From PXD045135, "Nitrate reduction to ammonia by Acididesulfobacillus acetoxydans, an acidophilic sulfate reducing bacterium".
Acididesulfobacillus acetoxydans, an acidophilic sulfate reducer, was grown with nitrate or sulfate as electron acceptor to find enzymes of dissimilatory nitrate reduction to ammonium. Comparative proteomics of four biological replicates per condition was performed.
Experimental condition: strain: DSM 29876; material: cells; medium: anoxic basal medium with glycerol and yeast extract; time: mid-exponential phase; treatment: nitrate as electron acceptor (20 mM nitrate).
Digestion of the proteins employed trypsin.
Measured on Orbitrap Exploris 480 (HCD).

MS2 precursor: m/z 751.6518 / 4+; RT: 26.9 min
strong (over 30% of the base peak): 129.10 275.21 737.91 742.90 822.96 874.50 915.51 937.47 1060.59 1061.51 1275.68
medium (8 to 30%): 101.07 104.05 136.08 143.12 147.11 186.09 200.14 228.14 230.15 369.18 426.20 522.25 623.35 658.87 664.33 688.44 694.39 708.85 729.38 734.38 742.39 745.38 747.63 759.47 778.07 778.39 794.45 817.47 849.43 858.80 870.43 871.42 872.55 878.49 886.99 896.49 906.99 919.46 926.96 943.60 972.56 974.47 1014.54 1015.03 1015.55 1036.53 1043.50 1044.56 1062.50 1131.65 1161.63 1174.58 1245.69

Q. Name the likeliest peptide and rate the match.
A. KTPGVDMSTGSLGQGLSAANGMALAGKLDKK 0.99

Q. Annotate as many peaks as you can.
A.
101.07 Imm-Q
104.05 Imm-M
129.10 y1-H2O
147.11 y1
186.09 GQ internal
230.15 b2
275.21 y2
522.25 b11-H2O 2+
623.35 y12 2+
658.87 y13 2+
688.44 y6
694.39 y14 2+
708.85 b15 2+
729.38 y15-NH3 2+
737.91 y15 2+
759.47 y7
794.45 y16 2+
822.96 y17 2+
871.42 b19-NH3 2+
872.55 y8
878.49 y18-NH3 2+
886.99 y18 2+
906.99 y19-NH3 2+
915.51 y19 2+
943.60 y9
974.47 b10
1015.55 y21 2+
1043.50 b11-H2O
1061.51 b11
1131.65 y11
1174.58 b12
1245.69 y12

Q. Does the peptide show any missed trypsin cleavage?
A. 3, on the C-terminal side of K1, K27 and K30.

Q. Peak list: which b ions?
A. b2, b10, b11, b12 and b15.